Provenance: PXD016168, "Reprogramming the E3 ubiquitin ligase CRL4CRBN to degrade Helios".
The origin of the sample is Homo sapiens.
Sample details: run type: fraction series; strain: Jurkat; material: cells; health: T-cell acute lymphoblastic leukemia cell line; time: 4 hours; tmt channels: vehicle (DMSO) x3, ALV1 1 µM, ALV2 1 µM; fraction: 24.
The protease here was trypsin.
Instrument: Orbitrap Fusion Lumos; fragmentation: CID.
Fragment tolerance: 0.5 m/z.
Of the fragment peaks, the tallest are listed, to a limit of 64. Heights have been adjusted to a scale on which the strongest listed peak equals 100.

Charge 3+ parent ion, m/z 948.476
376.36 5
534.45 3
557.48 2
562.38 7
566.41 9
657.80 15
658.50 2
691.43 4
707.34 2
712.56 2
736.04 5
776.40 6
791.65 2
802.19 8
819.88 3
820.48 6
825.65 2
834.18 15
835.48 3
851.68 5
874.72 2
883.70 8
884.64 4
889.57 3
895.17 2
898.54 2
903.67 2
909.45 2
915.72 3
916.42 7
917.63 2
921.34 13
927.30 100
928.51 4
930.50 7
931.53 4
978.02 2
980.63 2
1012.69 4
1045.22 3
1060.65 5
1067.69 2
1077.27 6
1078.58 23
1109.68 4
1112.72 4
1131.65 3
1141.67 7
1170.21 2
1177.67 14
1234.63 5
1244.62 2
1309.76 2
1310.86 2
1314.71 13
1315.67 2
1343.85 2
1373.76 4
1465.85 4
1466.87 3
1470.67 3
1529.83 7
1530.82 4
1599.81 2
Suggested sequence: [TMT6plex]-M[Oxidation]ENGVLGNALEGVHVEEEEGEK[TMT6plex]
Conf.: firm, 99%
Calculated monoisotopic mass: 2842.4060 Da
Share of listed intensity explained: 45%
Cleavages seen: 13 of 21
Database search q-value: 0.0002
Source protein: Nuclear autoantigenic sperm protein (NASP, P49321)
Protein positions: 101-122
Protein's organism: Homo sapiens
Interpreted peaks:
376.36,y1
562.38,y3
566.41,b9²⁺
657.80,y9²⁺
691.43,y4
736.04,y11²⁺
776.40,b5
820.48,y5
834.18,b14²⁺
883.70,b15²⁺
889.57,b6
978.02,y16²⁺
1012.69,b17²⁺
1077.27,b18²⁺
1078.58,y7
1112.72,y19²⁺
1131.65,b9
1141.67,b19²⁺
1177.67,y8
1314.71,y9
1315.67,y9 iso1
1373.76,b11
1470.67,y11
1529.83,b13
1530.82,b13 iso1
1599.81,y12